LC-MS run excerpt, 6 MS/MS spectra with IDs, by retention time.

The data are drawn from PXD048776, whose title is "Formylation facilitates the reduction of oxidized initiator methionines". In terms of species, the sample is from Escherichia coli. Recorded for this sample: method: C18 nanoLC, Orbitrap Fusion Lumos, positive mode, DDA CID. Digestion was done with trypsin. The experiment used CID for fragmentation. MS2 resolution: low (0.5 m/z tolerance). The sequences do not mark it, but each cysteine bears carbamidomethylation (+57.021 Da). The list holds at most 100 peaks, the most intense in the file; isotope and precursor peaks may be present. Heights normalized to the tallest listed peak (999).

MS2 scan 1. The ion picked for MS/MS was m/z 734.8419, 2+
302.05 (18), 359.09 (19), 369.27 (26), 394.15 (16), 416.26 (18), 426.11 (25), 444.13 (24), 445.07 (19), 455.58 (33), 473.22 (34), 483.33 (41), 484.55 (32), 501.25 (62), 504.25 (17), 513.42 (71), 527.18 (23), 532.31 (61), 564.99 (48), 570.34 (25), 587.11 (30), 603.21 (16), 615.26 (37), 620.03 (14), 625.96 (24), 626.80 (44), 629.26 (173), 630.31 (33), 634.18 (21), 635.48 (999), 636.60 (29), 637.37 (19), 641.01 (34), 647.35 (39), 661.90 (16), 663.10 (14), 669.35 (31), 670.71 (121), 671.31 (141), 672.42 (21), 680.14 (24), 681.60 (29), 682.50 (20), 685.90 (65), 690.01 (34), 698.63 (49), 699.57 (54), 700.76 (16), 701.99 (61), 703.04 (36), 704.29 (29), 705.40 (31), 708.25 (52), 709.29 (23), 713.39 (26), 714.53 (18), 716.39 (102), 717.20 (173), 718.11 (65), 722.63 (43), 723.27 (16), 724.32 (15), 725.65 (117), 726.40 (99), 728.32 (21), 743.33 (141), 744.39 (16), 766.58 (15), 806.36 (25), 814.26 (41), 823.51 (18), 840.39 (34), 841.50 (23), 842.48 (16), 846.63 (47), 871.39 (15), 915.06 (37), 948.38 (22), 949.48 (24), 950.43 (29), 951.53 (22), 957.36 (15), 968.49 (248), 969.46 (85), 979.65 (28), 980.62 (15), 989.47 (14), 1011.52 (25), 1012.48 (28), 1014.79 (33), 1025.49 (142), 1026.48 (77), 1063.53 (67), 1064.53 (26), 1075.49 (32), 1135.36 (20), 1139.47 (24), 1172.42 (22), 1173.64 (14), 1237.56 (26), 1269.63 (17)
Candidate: AGAPFGPGANPM(+31.99)HGR
Posterior probability: 90%
Mods: dioxidation on M12; Measured neutral mass: 1467.669 Da
Peak annotations: y3 (369.27), y4 (532.31), y5 (629.26), y6 (743.33), y9 (968.49), y10 (1025.49), y12++ (635.48), y13++ (670.71), b6 (501.25), b10 (840.39), b13 (1237.56), y9-H2O (950.43), b6-H2O (483.33), a6 (473.22), a7 (570.34), p-H2O++ (725.65), y5 M+1 (630.31), y6 M+1 (744.39), b10 M+1 (841.50), y9 M+1 (969.46), y10 M+1 (1026.48)

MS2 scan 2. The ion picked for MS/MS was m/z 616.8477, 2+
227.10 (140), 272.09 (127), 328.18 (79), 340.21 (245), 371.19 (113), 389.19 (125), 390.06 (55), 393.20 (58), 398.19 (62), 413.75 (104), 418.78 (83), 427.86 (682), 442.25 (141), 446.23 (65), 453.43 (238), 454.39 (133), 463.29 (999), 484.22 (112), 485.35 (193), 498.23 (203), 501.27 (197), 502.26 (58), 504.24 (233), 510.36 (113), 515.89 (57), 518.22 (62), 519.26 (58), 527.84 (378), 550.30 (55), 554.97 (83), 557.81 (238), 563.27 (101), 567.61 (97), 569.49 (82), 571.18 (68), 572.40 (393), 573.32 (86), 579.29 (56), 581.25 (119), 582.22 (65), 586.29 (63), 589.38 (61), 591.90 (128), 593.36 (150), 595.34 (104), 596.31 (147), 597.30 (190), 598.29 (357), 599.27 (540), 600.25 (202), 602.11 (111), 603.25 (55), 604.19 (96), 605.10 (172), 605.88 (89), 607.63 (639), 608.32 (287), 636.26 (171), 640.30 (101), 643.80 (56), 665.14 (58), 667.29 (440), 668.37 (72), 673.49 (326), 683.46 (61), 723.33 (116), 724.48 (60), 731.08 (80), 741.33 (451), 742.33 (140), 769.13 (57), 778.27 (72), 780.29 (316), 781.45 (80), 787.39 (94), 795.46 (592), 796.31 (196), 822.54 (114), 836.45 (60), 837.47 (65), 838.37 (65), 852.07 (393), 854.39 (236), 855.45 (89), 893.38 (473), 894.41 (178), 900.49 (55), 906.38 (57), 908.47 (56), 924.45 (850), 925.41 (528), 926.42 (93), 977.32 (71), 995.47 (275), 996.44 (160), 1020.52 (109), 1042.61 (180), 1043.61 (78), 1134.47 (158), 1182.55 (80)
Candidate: LLILGSGPAGYTA
Posterior probability: 90%
Mods: none; Measured neutral mass: 1231.681 Da
Peak annotations: y7 (636.26), y8 (723.33), y9 (780.29), y10 (893.38), b2 (227.10), b3 (340.21), b4 (453.43), b5 (510.36), b6 (597.30), b9 (822.54), b11 (1042.61), y4-H2O (393.20), p-H2O++ (607.63), y8 M+1 (724.48), y9 M+1 (781.45), y10 M+1 (894.41), b11 M+1 (1043.61)

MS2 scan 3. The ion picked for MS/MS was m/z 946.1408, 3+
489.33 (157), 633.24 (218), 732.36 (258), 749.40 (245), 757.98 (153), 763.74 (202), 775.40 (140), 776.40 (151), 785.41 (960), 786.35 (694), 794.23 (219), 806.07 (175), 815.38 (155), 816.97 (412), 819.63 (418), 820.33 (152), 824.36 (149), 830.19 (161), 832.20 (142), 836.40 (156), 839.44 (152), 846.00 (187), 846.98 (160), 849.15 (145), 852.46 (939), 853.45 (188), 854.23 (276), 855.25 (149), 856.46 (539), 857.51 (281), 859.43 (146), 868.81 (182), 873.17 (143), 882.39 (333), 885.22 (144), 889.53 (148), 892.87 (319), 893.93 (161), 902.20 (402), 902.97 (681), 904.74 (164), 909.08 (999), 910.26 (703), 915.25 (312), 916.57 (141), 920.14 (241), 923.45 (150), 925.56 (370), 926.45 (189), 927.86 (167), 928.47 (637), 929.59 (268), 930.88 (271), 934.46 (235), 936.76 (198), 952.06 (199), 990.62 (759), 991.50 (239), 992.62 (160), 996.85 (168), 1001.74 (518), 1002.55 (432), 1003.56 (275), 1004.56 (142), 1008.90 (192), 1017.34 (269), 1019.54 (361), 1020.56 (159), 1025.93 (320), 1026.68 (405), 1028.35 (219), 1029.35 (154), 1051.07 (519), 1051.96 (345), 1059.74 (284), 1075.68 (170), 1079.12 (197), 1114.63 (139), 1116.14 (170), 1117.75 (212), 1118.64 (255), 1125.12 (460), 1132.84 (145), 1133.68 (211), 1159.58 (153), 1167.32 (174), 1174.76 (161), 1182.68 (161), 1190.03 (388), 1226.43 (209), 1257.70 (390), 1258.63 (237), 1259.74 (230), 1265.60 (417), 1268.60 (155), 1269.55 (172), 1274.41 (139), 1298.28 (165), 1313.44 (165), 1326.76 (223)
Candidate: IENTFLSEDQVDQLALYAPQATVNR at M+1
Posterior probability: 90%
Mods: none; Measured neutral mass: 2835.401 Da (M+1 peak)
Peak annotations: y4 (489.33), y7 (785.41), y8 (856.46), y9 (1019.54), y15++ (830.19), y19++ (1059.74), y20++ (1116.14), y21++ (1190.03), b8 (934.46), b14++ (816.97), b15++ (852.46), b16++ (909.08), b17++ (990.62), b18++ (1025.93), b23++ (1274.41), y10-H2O (1114.63), y8 M+1 (857.51), y9 M+1 (1020.56)

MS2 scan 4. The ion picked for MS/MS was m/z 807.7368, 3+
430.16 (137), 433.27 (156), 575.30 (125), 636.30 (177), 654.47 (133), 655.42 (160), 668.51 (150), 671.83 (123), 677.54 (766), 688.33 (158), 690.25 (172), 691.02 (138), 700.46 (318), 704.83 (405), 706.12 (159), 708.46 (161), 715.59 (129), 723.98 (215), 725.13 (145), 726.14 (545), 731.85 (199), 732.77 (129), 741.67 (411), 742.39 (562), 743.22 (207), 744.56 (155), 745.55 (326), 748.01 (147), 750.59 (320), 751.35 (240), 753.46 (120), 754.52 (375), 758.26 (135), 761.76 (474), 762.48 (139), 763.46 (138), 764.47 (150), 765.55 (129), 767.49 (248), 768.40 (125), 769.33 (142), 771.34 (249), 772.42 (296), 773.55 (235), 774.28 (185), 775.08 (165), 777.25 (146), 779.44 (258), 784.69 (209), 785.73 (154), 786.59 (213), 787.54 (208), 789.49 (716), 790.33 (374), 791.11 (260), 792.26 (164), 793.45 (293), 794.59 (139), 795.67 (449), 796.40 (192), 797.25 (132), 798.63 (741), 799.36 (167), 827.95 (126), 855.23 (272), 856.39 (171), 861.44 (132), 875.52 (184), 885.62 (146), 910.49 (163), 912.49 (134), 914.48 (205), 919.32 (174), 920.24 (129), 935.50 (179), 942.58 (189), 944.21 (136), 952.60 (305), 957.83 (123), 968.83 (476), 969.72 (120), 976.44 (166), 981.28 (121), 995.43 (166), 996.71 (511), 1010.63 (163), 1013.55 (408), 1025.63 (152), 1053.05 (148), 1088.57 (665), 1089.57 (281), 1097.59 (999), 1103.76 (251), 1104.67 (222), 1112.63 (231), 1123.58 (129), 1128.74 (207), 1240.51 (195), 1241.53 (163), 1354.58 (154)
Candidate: INPVETLFVVDAM(+15.99)TGQDAANTAK
Posterior probability: 99%
Mods: oxidation on M13; Measured neutral mass: 2420.189 Da
Peak annotations: y4 (433.27), y6 (575.30), y7 (690.25), y10 (976.44), y11 (1123.58), y13++ (655.42), y14++ (704.83), y15++ (754.52), y16++ (827.95), y21++ (1097.59), b6 (654.47), b7 (767.49), b8 (914.48), b9 (1013.55), b10 (1112.63), b6-H2O (636.30), b7 M+1 (768.40)

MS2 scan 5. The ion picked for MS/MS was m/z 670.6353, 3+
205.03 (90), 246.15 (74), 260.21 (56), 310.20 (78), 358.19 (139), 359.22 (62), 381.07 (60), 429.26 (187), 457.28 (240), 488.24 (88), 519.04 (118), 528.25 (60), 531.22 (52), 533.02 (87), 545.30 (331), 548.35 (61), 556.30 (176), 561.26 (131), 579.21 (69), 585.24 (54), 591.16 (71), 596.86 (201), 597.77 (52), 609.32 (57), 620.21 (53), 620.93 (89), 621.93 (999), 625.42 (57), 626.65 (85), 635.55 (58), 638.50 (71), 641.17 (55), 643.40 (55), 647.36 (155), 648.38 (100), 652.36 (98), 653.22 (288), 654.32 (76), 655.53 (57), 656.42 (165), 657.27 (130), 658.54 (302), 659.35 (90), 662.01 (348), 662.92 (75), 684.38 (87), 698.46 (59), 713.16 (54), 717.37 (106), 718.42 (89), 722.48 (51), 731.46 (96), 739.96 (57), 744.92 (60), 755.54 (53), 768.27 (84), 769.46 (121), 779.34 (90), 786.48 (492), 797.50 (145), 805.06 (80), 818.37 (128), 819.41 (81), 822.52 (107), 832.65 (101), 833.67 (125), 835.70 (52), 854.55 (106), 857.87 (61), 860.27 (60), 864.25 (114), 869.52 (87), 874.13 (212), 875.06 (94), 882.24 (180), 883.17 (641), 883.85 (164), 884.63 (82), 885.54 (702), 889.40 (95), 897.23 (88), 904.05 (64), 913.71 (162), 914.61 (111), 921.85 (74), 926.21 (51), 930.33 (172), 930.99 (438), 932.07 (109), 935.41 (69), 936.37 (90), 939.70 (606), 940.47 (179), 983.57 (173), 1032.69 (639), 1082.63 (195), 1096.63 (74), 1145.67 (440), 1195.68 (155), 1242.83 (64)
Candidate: M(+15.99)NIDTDTQWATWEGVLN
Posterior probability: 90%
Mods: oxidation on M1; Measured neutral mass: 2008.884 Da
Peak annotations: y2 (246.15), y5 (531.22), y6 (717.37), y7 (818.37), y8 (889.40), b5 (591.16), b8 (935.41), b9++ (561.26), b10++ (596.86), b11++ (647.36), b13++ (805.06), b14++ (833.67), b15++ (883.17), b16++ (939.70), b3-NH3 (358.19), b12-H2O++ (731.46), a7 (779.34), y7 M+1 (819.41)

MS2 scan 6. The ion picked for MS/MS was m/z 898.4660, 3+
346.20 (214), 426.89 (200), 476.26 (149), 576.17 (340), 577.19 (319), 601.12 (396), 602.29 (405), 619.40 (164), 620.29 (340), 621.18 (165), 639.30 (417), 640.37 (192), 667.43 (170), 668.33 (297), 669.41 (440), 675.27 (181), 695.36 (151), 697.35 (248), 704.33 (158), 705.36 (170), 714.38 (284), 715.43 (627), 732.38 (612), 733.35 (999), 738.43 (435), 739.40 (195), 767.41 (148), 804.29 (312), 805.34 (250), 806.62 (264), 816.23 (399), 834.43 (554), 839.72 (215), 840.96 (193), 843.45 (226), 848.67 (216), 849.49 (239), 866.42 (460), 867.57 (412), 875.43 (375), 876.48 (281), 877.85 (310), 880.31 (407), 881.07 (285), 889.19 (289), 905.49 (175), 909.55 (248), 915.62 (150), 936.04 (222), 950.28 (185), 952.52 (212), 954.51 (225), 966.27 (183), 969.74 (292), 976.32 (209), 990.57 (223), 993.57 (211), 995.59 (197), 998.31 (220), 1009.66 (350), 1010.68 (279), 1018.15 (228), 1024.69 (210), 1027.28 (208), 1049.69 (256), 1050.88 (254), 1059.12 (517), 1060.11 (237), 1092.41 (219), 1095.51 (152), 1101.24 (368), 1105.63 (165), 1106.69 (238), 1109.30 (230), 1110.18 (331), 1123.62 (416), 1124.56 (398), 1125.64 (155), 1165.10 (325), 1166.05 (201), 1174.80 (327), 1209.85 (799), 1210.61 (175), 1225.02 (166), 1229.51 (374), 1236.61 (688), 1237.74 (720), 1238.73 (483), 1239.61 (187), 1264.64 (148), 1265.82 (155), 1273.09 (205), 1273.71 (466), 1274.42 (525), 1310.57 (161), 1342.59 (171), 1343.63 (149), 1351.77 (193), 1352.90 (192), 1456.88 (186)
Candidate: STYMRQTALIALM(+15.99)AYIGSYVPAQK at M+1
Posterior probability: 99%
Mods: oxidation on M13; Measured neutral mass: 2692.376 Da (M+1 peak)
Peak annotations: y3 (346.20), y6 (705.36), y8 (849.49), y13 (1456.88), y16++ (877.85), y20++ (1105.63), b5 (639.30), b6 (767.41), b11 (1236.61), b12++ (675.27), b15++ (866.42), b22++ (1209.85), b23++ (1273.71), b5 M+1 (640.37)